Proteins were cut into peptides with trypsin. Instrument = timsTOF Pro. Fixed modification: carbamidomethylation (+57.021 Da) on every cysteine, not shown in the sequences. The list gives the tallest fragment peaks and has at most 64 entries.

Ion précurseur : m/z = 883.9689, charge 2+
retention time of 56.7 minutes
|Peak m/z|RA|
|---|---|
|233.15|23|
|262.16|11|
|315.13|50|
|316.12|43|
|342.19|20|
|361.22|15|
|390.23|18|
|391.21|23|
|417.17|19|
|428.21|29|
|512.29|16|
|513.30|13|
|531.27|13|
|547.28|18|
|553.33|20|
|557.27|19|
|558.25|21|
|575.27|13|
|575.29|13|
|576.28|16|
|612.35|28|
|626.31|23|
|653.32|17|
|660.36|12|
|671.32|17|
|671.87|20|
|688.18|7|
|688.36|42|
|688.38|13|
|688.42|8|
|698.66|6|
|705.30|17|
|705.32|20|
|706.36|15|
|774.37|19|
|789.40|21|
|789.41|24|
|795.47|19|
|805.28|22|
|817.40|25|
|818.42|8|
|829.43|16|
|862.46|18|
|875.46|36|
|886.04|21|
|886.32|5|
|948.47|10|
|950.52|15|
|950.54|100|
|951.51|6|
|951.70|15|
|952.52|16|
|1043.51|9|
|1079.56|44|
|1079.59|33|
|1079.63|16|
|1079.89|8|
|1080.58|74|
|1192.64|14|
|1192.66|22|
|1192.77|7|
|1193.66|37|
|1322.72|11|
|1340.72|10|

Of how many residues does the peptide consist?
15 residues.

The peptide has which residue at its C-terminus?
The residue is arginine (R).

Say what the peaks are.
315.13 b3; 428.21 b4; 512.29 y4; 547.28 a5; 557.27 b5-H2O; 558.25 b5-NH3; 575.29 b5; 688.36 b6; 789.41 a7; 817.40 b7; 875.46 p-NH3^2; 950.54 y8; 1043.51 b9; 1079.59 y9; 1192.66 y10; 1322.72 y11-NH3

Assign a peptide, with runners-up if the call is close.
GEQLFLEPELVISHR - near certain, 99%

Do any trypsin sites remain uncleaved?
No missed sites.